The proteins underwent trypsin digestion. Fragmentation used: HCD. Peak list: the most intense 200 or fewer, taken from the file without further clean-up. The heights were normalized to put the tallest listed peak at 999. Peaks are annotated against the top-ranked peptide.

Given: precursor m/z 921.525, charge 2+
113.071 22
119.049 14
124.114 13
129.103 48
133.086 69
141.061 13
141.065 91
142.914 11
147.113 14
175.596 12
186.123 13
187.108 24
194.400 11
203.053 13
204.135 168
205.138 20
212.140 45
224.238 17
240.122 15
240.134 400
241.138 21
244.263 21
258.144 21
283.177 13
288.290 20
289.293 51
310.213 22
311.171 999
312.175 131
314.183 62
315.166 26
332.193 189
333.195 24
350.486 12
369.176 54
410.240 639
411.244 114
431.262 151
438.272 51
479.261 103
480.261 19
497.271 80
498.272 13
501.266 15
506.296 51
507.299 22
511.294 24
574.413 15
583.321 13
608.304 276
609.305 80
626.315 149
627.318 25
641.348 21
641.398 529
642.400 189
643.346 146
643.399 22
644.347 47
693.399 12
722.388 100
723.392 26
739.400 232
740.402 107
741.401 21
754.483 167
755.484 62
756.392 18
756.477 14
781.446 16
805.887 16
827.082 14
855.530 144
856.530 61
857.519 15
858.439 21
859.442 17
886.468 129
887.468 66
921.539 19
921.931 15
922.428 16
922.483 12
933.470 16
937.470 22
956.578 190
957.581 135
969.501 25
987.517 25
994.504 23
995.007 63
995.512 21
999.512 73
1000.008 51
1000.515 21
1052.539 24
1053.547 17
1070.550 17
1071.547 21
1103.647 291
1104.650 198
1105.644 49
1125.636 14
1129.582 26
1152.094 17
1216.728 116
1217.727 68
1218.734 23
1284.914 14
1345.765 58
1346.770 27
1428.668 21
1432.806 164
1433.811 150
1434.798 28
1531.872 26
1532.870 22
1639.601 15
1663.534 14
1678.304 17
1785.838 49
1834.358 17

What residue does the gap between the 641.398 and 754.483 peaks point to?
Difference 113.085, in line with leucine or isoleucine (L/I) (residue mass 113.084).

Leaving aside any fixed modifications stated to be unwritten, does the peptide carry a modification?
Yes, record carbamylation on the N-terminus.

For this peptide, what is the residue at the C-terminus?
Lysine, K.

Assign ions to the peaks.
b3	311.171
b4	410.240
y6	641.398
b2	240.134
y10	1103.647
b6-H2O	608.304
b7	739.400
y10 iso1	1104.650
y9	956.578
y3	332.193
y6 iso1	642.400
y2	204.135
y7	754.483
y13	1432.806
y4	431.262
y13 iso1	1433.811
b6	626.315
y8	855.530
y9 iso1	957.581
b3 iso1	312.175
b8	886.468
y11	1216.728
b4 iso1	411.244
b7 iso1	740.402
b5-H2O	479.261
b1	141.065
b6-H2O iso1	609.305
b5	497.271
y11 iso1	1217.727
b8 iso1	887.468
y7 iso1	755.484
y3-H2O	314.183
y8 iso1	856.530
y12	1345.765
PIVQ internal	438.272
y10 iso2	1105.644
y1-H2O	129.103
a2	212.140
y12 iso1	1346.770
y14	1531.872
y3-NH3	315.166
b6 iso1	627.318
b9	987.517
b9-H2O	969.501
y2-NH3	187.108
y3 iso1	333.195
y11 iso2	1218.734
y14 iso1	1532.870
PIV internal	310.213
y6 iso2	643.399
a1	113.071
b10-H2O iso1	1071.547
b2 iso1	241.138
AVS internal	258.144
b7 iso2	741.401
y2 iso1	205.138
b5-H2O iso1	480.261
b10-H2O	1070.550
y1	147.113
y2-H2O	186.123
b5 iso1	498.272
a3	283.177

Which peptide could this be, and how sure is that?
[Carbamyl]-PVAVSELFTTLPIVQGK 0.99

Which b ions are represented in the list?
b1, b2, b3, b4, b5, b6, b7, b8 and b9.

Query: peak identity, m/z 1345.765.
The signal at m/z 1345.765 is annotated y12: the last 12 residues (ELFTTLPIVQGK), charge 1+.

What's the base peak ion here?
The peak at m/z 311.171 comes from b3, that is, the first 3 residues (PVA), charge 1+.

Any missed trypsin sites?
It has none.